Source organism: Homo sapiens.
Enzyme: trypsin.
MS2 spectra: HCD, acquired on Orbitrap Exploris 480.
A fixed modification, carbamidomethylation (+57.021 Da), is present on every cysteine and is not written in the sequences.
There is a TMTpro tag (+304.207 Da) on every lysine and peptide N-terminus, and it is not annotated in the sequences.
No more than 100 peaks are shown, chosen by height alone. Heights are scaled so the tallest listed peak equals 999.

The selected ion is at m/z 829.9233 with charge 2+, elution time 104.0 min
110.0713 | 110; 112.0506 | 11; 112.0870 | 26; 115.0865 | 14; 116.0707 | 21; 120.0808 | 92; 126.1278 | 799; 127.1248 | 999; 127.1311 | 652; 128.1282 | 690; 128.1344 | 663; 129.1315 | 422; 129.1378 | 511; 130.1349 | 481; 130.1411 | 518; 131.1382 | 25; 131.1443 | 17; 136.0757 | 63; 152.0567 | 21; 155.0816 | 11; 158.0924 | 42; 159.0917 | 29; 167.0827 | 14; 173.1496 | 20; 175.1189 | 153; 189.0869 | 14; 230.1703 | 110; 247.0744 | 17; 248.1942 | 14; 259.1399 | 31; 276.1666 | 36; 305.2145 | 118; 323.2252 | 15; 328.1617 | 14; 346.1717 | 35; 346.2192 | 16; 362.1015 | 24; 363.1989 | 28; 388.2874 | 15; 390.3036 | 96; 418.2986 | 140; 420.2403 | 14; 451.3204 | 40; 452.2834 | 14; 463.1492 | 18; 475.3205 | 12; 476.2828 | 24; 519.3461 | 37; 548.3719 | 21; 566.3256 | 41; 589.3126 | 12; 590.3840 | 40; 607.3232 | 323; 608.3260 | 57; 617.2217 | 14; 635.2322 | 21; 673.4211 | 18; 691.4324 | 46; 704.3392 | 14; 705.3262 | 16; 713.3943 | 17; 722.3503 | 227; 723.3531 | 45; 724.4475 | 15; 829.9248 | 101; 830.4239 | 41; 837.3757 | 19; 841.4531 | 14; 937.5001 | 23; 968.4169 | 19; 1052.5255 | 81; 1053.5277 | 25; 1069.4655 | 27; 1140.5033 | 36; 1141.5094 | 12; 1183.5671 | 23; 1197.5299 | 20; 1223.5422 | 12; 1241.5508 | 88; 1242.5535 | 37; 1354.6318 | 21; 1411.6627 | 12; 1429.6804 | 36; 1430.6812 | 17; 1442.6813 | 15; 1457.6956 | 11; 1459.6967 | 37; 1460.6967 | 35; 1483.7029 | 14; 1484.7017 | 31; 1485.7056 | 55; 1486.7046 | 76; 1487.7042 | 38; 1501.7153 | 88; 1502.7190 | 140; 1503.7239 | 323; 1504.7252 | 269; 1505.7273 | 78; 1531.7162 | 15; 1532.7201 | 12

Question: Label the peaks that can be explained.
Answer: [(112.0870, "Imm-R-NH3"), (126.1278, "tag reporter"), (127.1248, "tag reporter"), (127.1311, "tag reporter"), (128.1282, "tag reporter"), (128.1344, "tag reporter"), (129.1315, "tag reporter"), (129.1378, "tag reporter"), (130.1349, "tag reporter"), (130.1411, "tag reporter"), (131.1382, "tag reporter"), (131.1443, "tag reporter"), (158.0924, "y1-NH3"), (175.1189, "y1"), (189.0869, "int(ST)"), (247.0744, "int(MD)"), (259.1399, "y2-NH3"), (276.1666, "y2"), (305.2145, "whole tag"), (346.1717, "y3-NH3"), (362.1015, "int(MDD)"), (363.1989, "y3"), (390.3036, "a1"), (418.2986, "b1"), (463.1492, "int(TMDD)"), (476.2828, "y4"), (519.3461, "b2"), (589.3126, "y5-H2O"), (590.3840, "b3"), (607.3232, "y5"), (608.3260, "y5 isotope"), (673.4211, "b4-H2O"), (691.4324, "b4"), (704.3392, "y6-H2O"), (705.3262, "y6-NH3"), (722.3503, "y6"), (723.3531, "y6 isotope"), (829.9248, "precursor++"), (830.4239, "precursor++ isotope"), (837.3757, "y7"), (937.5001, "b6"), (968.4169, "y8"), (1052.5255, "b7"), (1053.5277, "b7 isotope"), (1069.4655, "y9"), (1140.5033, "y10"), (1141.5094, "y10 isotope"), (1183.5671, "b8"), (1223.5422, "y11-H2O"), (1241.5508, "y11"), (1242.5535, "y11 isotope")]

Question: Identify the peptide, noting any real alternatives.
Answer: ITATMDDMLSTR
Posterior probability: 99%
Other contenders: none in contention